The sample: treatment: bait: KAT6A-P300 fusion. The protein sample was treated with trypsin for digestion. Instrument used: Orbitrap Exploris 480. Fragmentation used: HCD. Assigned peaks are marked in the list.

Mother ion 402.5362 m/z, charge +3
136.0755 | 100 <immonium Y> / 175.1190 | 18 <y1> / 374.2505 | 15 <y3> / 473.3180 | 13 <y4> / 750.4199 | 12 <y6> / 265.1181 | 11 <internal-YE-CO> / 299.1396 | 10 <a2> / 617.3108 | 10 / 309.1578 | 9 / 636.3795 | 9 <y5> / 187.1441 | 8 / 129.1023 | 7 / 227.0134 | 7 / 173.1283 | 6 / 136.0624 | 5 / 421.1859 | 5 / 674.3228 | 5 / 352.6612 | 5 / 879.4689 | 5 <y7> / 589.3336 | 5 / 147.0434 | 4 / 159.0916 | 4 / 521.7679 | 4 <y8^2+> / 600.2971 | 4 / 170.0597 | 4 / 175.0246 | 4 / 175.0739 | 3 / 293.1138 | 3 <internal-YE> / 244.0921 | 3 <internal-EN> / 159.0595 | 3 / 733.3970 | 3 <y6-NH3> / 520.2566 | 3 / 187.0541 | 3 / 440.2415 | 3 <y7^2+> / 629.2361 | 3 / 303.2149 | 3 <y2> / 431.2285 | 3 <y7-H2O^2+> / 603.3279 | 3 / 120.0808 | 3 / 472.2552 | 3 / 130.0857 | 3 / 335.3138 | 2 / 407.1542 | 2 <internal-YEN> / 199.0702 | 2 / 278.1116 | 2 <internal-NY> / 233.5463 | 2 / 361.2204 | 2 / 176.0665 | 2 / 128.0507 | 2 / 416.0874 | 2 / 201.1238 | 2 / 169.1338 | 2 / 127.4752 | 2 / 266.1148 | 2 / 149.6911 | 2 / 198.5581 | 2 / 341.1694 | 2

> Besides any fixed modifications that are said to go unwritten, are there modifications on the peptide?
No, none.

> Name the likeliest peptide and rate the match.
1) YYENYVAKR, 99%

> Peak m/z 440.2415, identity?
m/z 440.2415 is identified as y7^2+, representing the last 7 residues (ENYVAKR), charge 2+.

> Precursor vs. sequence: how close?
Referenced to the computed m/z of 402.5365, the error is -0.7 ppm.